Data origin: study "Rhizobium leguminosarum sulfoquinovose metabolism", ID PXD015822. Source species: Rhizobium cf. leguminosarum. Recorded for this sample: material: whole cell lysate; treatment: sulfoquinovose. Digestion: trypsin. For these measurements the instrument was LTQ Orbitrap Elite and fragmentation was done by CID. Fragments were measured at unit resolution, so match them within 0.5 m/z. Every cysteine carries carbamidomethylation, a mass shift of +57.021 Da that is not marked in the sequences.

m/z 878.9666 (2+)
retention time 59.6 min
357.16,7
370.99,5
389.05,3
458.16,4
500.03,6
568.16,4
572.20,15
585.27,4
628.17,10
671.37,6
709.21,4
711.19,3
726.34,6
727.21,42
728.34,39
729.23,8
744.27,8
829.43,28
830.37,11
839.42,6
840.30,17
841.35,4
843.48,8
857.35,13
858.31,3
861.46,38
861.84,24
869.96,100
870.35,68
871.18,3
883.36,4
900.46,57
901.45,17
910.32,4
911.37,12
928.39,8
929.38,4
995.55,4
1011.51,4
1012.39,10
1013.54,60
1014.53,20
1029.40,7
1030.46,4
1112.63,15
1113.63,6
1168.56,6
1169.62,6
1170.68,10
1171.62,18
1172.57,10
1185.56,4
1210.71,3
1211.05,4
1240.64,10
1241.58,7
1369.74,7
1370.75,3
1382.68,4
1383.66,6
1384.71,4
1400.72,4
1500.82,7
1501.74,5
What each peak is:
mz,ion
357.16,y3
370.99,b3-NH3
458.16,y4
500.03,b4-NH3
572.20,y5
628.17,b5-NH3
671.37,y6
726.34,b6-H2O
727.21,b6-NH3
744.27,b6
829.43,y8
830.37,y8 M+1
839.42,b7-H2O
840.30,b7-NH3
841.35,b7-NH3 M+1
857.35,b7
858.31,b7 M+1
869.96,precursor-H2O++
883.36,y9-NH3
900.46,y9
901.45,y9 M+1
910.32,b8-H2O
911.37,b8-NH3
928.39,b8
929.38,b8 M+1
995.55,y10-H2O
1011.51,b9-H2O
1012.39,b9-NH3
1013.54,y10
1014.53,y10 M+1
1029.40,b9
1030.46,b9 M+1
1112.63,y11
1113.63,y11 M+1
1168.56,b11-NH3
1185.56,b11
1240.64,y12
1241.58,y12 M+1
1369.74,y13
1370.75,y13 M+1
1382.68,b13-H2O
1383.66,b13-NH3
1384.71,b13-NH3 M+1
1400.72,b13
1500.82,y14
1501.74,y14 M+1
Top hit: QQMEQVIATGVNTPIK
P(correct): 99%
PTMs: none | Molecular formula: C75H129N21O25S | Theoretical neutral mass: 1755.9189 Da | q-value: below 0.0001 | Observed mass: 1755.919 Da